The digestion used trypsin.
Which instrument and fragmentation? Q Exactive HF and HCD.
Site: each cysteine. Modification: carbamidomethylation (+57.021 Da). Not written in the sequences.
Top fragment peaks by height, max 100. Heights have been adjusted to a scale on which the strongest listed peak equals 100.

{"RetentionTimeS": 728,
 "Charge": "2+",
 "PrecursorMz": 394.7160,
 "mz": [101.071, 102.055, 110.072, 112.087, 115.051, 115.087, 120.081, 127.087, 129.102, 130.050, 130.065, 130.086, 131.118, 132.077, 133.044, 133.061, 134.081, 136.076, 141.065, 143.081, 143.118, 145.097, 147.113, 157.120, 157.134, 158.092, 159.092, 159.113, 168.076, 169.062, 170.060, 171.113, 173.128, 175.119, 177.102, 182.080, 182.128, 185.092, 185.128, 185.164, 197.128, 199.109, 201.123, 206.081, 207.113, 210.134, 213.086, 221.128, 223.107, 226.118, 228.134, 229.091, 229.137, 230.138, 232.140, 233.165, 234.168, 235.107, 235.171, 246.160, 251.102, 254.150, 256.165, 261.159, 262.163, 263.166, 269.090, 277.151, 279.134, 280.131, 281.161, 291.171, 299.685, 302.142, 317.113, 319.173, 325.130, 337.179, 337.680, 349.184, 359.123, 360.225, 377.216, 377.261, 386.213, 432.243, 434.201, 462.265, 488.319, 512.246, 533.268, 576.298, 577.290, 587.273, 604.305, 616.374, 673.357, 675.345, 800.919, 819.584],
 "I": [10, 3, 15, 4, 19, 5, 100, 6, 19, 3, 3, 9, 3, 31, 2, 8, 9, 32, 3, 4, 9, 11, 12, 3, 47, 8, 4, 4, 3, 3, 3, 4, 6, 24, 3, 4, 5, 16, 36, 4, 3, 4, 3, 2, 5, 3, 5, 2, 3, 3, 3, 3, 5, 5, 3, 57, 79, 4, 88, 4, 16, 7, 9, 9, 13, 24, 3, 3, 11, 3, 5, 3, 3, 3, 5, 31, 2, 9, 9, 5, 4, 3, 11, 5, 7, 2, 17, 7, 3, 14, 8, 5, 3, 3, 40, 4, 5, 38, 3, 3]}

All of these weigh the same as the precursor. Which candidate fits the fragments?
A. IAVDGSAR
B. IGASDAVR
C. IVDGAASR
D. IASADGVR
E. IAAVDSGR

Answer: E
b and y ions matched: 5 for A, 3 for B, 2 for C, 4 for D and 9 for E.

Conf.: 0.99
Fragment ions:
- y(1), 175.119
- y(2), 232.140
- y(3), 319.173
- y(4), 434.201
- y(5), 533.268
- y(6), 604.305
- y(7), 675.345
- b(2), 185.128
- b(3), 256.165
- y(1)-NH3, 158.092
- y(3)-NH3, 302.142
- y(6)-NH3, 587.273
- a(2), 157.134
- immonium R-NH3, 112.087